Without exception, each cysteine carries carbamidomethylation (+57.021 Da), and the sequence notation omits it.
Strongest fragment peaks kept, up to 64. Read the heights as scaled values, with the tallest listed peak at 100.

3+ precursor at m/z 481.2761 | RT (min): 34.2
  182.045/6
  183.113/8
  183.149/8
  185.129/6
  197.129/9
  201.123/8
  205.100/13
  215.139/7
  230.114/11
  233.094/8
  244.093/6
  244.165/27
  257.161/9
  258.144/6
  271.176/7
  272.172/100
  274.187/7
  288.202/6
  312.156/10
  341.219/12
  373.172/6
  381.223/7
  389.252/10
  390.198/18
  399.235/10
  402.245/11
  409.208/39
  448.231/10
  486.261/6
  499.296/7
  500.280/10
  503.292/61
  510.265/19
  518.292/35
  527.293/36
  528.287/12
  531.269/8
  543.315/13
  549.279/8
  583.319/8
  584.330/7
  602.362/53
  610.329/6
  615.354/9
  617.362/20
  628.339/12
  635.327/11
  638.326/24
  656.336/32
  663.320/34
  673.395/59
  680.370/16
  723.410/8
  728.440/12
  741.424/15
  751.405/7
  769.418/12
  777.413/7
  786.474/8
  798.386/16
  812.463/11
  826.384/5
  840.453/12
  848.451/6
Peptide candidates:
1) ELREQLAVTQVR, high
Modified residues: none; Intensity explained: 41%; Bond coverage: 7 of 11; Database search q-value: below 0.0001; Species: Leishmania mexicana; Stretches of unproven order: E1-R3, E4-Q5, V11-R12
Peak labels:
215.139: a2
257.161: y2-NH3
274.187: y2
381.223: b3-H2O
399.235: b3
402.245: y3
486.261: y4-NH3
503.292: y4
510.265: b4-H2O
527.293: int LREQ
602.362: y5
628.339: a5
638.326: b5-H2O
656.336: b5
673.395: y6
741.424: a6
751.405: b6-H2O
769.418: b6
786.474: y7
812.463: a7
840.453: b7
Likely co-fragmented peptide: RAYGTNYVETLR, charge 3, m/z 481.58; its peaks: y2 288.202, y3 389.252, b4 448.231, y4 518.292, b5 549.279, y5 617.362, b6 663.320, b7 826.384

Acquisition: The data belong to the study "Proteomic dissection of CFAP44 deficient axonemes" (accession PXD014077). Sample source (organism): Leishmania mexicana MHOM/GT/2001/U1103. Experimental condition: strain: MHOM/GT/2001/U1103 Cas9 T7; material: flagellar skeletons (axonemes) of promastigotes; genotype: parental (Cas9 T7); extract: detergent- and salt-insoluble flagellar skeleton fraction. Proteins were subjected to digestion with trypsin. The fragmentation method was HCD, and the measurements were made on Q Exactive.